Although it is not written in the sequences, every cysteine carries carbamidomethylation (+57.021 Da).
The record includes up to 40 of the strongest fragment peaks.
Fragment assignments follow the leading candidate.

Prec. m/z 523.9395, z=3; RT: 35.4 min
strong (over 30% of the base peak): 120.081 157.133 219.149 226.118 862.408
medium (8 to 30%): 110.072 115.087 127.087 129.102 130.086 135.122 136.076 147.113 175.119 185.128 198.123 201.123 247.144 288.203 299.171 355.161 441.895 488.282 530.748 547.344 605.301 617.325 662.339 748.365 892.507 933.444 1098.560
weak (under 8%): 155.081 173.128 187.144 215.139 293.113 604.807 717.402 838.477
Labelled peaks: 147.113 [y1], 547.344 [y5], 838.477 [y8], 1098.560 [y10], 662.339 [y12^2+], 441.895 [y12^3+], 247.144 [b2], 129.102 [y1-H2O], 130.086 [y1-NH3], 215.139 [y4-NH3^2+], 604.807 [y11-H2O^2+], 605.301 [y11-NH3^2+], 219.149 [a2], 127.087 [internal GP-CO], 155.081 [internal GP], 173.128 [internal TV-CO], 198.123 [internal PQ-CO], 201.123 [internal TV], 226.118 [internal PQ], 355.161 [internal PQE], 110.072 [imm H], 120.081 [imm F]
Interpretation: FVPQEMGPHTVTVK
ID confidence: 0.90
Other possibilities: -
Modified residues: none | Monoisotopic mass: 1568.8021 Da | Error: -3.5 ppm | Matched intensity: 61% | Cleavages seen: 5 of 13 | Protein's organism: Mus musculus | Observed mass: 1568.797 Da

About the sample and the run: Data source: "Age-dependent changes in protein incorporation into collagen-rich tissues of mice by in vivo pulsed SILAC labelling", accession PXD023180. Organism: Mus musculus. The sample: treatment: pulsed SILAC heavy lysine diet. Digestion was done with trypsin. The data were collected using HCD fragmentation.